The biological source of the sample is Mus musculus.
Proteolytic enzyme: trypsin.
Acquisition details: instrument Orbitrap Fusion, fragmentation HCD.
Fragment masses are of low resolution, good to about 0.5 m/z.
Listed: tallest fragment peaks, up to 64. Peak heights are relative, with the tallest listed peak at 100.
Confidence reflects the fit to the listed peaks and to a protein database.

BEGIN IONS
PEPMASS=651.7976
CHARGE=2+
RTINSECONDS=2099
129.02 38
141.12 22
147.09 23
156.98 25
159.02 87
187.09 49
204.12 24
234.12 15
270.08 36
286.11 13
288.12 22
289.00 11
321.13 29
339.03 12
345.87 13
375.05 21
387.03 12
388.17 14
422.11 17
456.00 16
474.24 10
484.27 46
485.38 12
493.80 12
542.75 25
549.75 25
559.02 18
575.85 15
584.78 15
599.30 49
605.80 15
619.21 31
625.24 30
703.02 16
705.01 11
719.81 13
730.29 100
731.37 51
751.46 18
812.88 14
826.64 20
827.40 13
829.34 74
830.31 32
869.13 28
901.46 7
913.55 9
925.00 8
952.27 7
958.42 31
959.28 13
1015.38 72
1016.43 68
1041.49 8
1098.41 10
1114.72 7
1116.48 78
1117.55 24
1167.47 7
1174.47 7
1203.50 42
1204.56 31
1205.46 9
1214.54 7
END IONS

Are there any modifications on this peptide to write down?
The answer is no.

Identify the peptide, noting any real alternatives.
VSTGEVMDYSSK
Conf.: high
Also possible: none

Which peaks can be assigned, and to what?
y1-H2O 129.02, y1 147.09, a2 159.02, b2 187.09, y2 234.12, b3-H2O 270.08, b3 288.12, y3 321.13, b5 474.24, y4 484.27, y4 13C 485.38, y10++ 559.02, y5 599.30, y6 730.29, y6 13C 731.37, y7 829.34, y7 13C 830.31, y8 958.42, y8 13C 959.28, y9 1015.38, y10 1116.48, y10 13C 1117.55, y11 1203.50, y11 13C 1204.56

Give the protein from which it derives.
Protein piccolo (Pclo, Q9QYX7), residues 2959 to 2970.

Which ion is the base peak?
Identity of m/z 730.29: y6 - the last 6 residues (MDYSSK), charge 1+.